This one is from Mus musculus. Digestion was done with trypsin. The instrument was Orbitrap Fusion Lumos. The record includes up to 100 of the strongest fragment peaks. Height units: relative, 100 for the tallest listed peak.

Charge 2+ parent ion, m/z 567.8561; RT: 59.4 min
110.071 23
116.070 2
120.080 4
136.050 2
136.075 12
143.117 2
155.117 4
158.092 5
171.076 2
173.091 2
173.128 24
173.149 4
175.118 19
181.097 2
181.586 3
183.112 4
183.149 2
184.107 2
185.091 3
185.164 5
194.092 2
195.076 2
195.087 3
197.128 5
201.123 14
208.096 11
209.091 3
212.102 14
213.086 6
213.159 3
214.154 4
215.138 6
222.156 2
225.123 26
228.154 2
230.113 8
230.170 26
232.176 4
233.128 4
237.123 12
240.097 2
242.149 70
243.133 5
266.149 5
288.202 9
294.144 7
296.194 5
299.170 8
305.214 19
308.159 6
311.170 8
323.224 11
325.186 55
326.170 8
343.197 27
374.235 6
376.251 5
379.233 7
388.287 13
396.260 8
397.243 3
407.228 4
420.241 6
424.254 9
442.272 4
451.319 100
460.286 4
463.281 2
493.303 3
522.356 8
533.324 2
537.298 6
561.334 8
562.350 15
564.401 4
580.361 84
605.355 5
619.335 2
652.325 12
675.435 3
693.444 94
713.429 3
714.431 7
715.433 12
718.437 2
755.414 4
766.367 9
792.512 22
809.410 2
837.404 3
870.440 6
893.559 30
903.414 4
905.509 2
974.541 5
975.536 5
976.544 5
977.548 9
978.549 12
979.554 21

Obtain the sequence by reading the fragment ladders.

The precursor m/z of 567.8561 at charge 2+ translates to a neutral mass of 1133.698 Da.

y series read C-terminus first; origin at water plus a proton (19.018):
y1 451.319: +432.301 = K(+304.21)
y2 580.361: +129.042 = E
y3 693.444: +113.083 = L/I
y4 792.512: +99.068 = V
y5 893.559: +101.047 = T
Subtracting the last y ion from MH+: 241.15 = perhaps L/I + Q (order unknown)

b fragments, read from the N-terminus, starting with one proton (1.007):
b2 242.149: +241.142 = perhaps L/I + Q (order unknown)
b3 343.197: +101.048 = T

Combined: [241.142]TVLEK[+304.2071]. These steps give only the mass of each gap. Leu and Ile weigh the same, so both are written L.

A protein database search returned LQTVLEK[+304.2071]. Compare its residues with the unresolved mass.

241.142 = LQ (calculated 241.143)
The whole peptide comes to 1133.698 Da, against 1133.698 measured.

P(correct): 0.98
Assigned peaks: [(173.128, "internal TV-CO"), (183.112, "internal TV-H2O"), (185.164, "internal VL-CO"), (201.123, "internal TV"), (212.102, "internal QT-H2O"), (213.159, "internal VL"), (214.154, "a2"), (215.138, "internal LE-CO"), (225.123, "b2-NH3"), (230.113, "internal QT"), (242.149, "b2"), (243.133, "internal LE"), (305.214, "tag ion"), (325.186, "b3-H2O"), (326.170, "b3-NH3"), (343.197, "b3"), (424.254, "b4-H2O"), (451.319, "y1"), (562.350, "y2-H2O"), (580.361, "y2"), (675.435, "y3-H2O"), (693.444, "y3"), (792.512, "y4"), (893.559, "y5")]